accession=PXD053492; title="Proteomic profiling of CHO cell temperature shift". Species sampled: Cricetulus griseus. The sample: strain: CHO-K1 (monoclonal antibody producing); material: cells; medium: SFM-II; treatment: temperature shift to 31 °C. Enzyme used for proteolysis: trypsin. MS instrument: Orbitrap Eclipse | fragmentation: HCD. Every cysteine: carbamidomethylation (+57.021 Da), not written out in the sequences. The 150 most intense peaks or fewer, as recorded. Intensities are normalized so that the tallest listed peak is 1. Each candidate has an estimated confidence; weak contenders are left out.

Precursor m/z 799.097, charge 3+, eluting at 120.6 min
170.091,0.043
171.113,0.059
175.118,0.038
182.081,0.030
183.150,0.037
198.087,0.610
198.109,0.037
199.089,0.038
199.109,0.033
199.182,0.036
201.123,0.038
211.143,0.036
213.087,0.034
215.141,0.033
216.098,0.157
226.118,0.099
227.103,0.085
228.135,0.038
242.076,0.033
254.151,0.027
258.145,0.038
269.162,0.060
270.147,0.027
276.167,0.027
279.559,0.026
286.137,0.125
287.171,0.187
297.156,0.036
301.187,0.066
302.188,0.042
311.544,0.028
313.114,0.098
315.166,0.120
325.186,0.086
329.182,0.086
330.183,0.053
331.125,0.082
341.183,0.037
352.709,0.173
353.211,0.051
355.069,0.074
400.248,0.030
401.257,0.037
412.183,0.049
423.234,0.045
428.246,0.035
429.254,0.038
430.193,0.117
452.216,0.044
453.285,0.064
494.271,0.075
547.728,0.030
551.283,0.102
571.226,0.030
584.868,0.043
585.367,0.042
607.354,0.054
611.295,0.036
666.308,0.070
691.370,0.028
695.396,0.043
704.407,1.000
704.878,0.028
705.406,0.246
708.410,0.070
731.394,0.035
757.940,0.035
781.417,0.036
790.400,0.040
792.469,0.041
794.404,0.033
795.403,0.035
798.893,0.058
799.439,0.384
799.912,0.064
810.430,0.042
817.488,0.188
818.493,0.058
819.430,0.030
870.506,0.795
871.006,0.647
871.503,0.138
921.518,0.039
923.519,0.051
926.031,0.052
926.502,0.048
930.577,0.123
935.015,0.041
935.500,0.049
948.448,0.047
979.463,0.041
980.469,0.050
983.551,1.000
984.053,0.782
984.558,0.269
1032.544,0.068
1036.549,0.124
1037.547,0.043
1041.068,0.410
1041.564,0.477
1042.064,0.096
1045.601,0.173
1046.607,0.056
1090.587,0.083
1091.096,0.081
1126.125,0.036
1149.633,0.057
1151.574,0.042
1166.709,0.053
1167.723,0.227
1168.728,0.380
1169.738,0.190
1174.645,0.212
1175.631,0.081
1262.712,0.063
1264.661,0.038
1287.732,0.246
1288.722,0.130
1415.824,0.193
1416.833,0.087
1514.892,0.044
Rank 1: GSAVDPEPQVKLEDILPLAFTR
ID confidence: 99%
Close rivals: none
PTMs: none
Calculated monoisotopic mass: 2394.2795 Da
Matched intensity: 71%
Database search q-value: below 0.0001
From protein: Heterochromatin protein 1-binding protein 3 (Hp1bp3, G3I486)
Protein positions: 247-268
Neutral mass: 2394.269 Da
Order not fixed by the main ion series: G1-S2, P6-E7, P8-Q9
Interpreted peaks: 983.55 (y17^2), 704.41 (y6), 870.51 (y15^2), 984.05 (y17^2 13C), 871.01 (y15^2 13C), 198.09 (b3-18), 1041.56 (y18^2 13C), 1041.07 (y18^2), 984.56 (y17^2 13C2), 705.41 (y6 13C), 1287.73 (y11), 1174.65 (y10), 1415.82 (y12), 817.49 (y7), 287.17 (a4), 352.71 (y6^2), 1045.60 (y9), 216.10 (b3), 871.50 (y15^2 13C2), 286.14 (int. AVD), 930.58 (y8), 315.17 (b4), 430.19 (b5), 551.28 (int. PEPQV), 226.12 (int. PQ), 1042.06 (y18^2 13C2), 1416.83 (y12 13C), 325.19 (int. PQV), 227.10 (int. PE), 494.27 (y4), 708.41 (y12^2), 1032.54 (y18-17^2), 171.11 (int. AV), 818.49 (y7 13C), 1046.61 (y9 13C), 607.35 (y5), 926.03 (y16-18^2), 353.21 (y6^2 13C), 980.47 (b10), 412.18 (b5-18), 423.23 (y3), 1514.89 (y13), 452.22 (int. PEPQ), 199.09 (b3-18 13C), 175.12 (y1), 258.15 (int. SAV), 228.14 (int. QV), 183.15 (int. LP-28), 211.14 (int. LP), 297.16 (b4-18), 1126.13 (y20^2), 213.09 (int. DP), 199.11 (int. PE-28), 400.25 (y7-18^2), 276.17 (y2)